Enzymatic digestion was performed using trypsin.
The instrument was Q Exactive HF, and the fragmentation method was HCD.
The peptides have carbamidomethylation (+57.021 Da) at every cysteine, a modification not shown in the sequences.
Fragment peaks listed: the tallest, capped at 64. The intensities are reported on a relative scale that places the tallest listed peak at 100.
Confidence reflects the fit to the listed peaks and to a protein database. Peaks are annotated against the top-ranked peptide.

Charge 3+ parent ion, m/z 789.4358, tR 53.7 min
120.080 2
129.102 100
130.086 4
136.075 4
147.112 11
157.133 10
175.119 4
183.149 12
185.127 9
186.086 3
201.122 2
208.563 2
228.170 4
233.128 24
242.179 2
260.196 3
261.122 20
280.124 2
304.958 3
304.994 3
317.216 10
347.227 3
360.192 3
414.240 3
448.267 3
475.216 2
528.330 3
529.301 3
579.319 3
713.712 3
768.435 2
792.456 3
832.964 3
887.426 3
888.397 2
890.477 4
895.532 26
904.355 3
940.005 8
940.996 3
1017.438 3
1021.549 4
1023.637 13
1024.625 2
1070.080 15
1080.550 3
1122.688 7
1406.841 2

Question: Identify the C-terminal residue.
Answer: That is lysine (K).

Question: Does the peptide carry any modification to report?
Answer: Yes, record deamidation on N18.

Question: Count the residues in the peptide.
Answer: Length: 21 residues.

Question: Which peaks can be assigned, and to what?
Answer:
147.112  y1 +K
260.196  y2 +I
317.216  y3 +G
529.301  y5 +PN[Deamidated]
895.532  y8 +PLR
448.267  y8(2+)
1023.637  y9 +K
1122.688  y10 +V
1406.841  y13 +GNL
768.435  y14(2+) +E
832.964  y15(2+) +E
890.477  y16(2+) +D
940.005  y17(2+) +V
1021.549  y18(2+) +Y
1070.080  y19(2+) +P
713.712  y19(3+)
228.170  b2 +KV
129.102  y1-H2O
130.086  y1-NH3
360.192  int VPY
475.216  int PYVD
579.319  int PLRPN[Deamidated]
136.075  imm(Y)

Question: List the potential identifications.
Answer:
1. KVPYVDEEGNLVKPLRPN[Deamidated]GIK | confident